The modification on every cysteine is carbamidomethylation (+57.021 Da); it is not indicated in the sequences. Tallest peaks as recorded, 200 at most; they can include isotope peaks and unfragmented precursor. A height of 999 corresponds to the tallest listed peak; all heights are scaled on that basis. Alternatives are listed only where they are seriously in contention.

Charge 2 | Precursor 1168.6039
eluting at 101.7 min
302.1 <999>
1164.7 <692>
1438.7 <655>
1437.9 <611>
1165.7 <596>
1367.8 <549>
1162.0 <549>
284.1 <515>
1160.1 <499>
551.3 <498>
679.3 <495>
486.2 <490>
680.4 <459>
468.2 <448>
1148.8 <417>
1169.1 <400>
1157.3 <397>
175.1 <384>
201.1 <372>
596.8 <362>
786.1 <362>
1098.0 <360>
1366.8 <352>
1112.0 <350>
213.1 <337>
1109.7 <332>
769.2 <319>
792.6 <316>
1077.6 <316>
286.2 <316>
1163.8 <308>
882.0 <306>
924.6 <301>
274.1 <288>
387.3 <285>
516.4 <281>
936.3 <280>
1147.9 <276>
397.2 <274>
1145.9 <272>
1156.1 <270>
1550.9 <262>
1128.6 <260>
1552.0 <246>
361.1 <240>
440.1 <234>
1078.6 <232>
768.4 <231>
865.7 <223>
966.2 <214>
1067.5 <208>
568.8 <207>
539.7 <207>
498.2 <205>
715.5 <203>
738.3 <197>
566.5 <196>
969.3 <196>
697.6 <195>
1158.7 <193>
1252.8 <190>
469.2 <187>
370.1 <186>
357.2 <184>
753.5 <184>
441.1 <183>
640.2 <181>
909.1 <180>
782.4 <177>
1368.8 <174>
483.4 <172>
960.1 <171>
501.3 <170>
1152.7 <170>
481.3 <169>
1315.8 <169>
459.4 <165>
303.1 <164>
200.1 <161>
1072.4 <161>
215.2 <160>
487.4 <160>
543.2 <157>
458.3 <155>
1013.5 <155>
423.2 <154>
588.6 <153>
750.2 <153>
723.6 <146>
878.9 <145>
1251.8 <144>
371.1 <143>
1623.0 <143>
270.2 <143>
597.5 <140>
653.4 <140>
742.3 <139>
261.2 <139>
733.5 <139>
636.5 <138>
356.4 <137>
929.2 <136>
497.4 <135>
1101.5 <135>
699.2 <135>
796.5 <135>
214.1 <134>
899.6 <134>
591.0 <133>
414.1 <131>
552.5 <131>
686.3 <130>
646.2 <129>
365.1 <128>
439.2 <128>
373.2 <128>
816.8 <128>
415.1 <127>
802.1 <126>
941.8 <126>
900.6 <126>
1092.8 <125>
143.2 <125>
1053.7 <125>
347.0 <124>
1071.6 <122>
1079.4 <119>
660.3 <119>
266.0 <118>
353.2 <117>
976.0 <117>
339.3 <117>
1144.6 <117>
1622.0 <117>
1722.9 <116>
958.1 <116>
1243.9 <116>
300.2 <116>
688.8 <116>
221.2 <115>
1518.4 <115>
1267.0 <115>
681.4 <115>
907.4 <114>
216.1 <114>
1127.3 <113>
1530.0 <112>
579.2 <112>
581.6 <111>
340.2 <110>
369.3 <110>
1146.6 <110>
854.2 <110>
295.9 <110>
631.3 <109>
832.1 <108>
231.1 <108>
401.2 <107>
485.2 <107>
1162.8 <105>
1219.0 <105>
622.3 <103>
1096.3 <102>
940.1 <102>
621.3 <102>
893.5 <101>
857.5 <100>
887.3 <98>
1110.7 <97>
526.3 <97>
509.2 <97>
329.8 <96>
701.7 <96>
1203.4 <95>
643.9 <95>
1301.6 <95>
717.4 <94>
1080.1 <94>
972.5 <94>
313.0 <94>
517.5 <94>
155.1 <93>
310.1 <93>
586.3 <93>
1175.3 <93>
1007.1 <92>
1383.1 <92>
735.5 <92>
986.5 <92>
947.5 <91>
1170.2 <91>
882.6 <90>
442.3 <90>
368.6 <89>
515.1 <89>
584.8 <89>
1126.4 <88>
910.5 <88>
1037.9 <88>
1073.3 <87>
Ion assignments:
y1 175.1
y3 387.3
y4 516.4
y5 679.3
y6 792.6
y7 907.4
y9 1077.6
y10 1164.7
y12 1366.8
y16 1722.9
b2 201.1
b3 302.1
b4 415.1
b5 486.2
b9 899.6
y4-H2O 498.2
b3-H2O 284.1
b4-H2O 397.2
b5-H2O 468.2
b8-H2O 768.4
b11-H2O 1067.5
a6 586.3
a3 or y2 274.1
b5-H2O 13C 469.2
y4 13C 517.5
y9 13C 1078.6
y10 13C 1165.7
Candidate: AETLAQTALADSSGLDLYELVR (prob. 0.99)
Mods: none
Formula: C101H166N26O37
Matched intensity: 23%
Backbone bonds with an ion: 15 of 21
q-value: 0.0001
Precursor neutral mass: 2335.193 Da

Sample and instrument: Taxonomy: Methylorubrum extorquens PA1. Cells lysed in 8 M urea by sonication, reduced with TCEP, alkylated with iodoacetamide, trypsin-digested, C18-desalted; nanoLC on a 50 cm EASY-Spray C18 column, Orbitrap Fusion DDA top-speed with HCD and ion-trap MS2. The sample: strain: PA1; material: bacterial cells. The peptides result from digestion with trypsin. The instrument in this experiment was Orbitrap Fusion; ions were fragmented by HCD. Low-resolution MS/MS; allow 0.5 m/z on fragment masses.